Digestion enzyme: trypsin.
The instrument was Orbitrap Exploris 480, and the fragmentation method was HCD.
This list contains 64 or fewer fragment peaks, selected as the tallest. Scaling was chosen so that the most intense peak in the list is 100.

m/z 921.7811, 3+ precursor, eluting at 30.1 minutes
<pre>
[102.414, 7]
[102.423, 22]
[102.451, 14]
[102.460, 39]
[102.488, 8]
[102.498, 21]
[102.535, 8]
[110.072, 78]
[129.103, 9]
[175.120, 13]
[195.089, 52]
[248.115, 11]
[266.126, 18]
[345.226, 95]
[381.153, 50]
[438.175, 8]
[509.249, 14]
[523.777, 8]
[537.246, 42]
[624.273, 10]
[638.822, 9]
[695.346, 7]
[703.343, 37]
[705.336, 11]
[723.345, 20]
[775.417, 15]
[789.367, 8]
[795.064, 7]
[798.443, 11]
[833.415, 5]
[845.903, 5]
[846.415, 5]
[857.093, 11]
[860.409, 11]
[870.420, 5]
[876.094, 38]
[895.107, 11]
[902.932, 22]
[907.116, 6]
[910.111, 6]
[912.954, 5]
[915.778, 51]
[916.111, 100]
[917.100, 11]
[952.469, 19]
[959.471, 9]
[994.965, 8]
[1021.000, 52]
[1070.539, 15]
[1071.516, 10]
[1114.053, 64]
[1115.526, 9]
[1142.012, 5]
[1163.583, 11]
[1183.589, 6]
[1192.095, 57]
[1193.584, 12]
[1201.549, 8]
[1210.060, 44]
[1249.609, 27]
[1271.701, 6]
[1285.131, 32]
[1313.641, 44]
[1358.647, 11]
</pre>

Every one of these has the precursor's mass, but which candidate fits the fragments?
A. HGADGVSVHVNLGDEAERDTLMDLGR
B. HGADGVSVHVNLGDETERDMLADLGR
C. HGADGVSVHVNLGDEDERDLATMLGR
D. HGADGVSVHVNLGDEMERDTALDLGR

Pick B, HGADGVSVHVNLGDETERDMLADLGR.

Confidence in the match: firm, 99%
Peak labels:
  110.072 Imm-H
  175.120 y(1)
  195.089 b(2)
  248.115 b(3)-H2O
  266.126 b(3)
  345.226 y(3)
  381.153 b(4)
  438.175 b(5)
  509.249 a(6)
  523.777 y(9)^2
  537.246 b(6)
  624.273 b(7)
  638.822 y(11)^2
  695.346 a(8)
  703.343 y(12)^2
  705.336 b(8)-H2O
  723.345 b(8)
  775.417 y(7)
  789.367 y(14)^2
  845.903 y(15)^2
  860.409 b(9)
  876.094 y(25)^3
  902.932 y(16)^2
  915.778 precursor-H2O^3
  916.111 precursor-NH3^3
  952.469 y(17)^2
  959.471 b(10)
  994.965 b(19)^2
  1021.000 y(18)^2
  1070.539 y(19)^2
  1114.053 y(20)^2
  1163.583 y(21)^2
  1183.589 y(22)-NH3^2
  1192.095 y(22)^2
  1201.549 b(23)-NH3^2
  1210.060 b(23)^2
  1249.609 y(23)^2
  1285.131 y(24)^2
  1313.641 y(25)^2
  1358.647 b(14)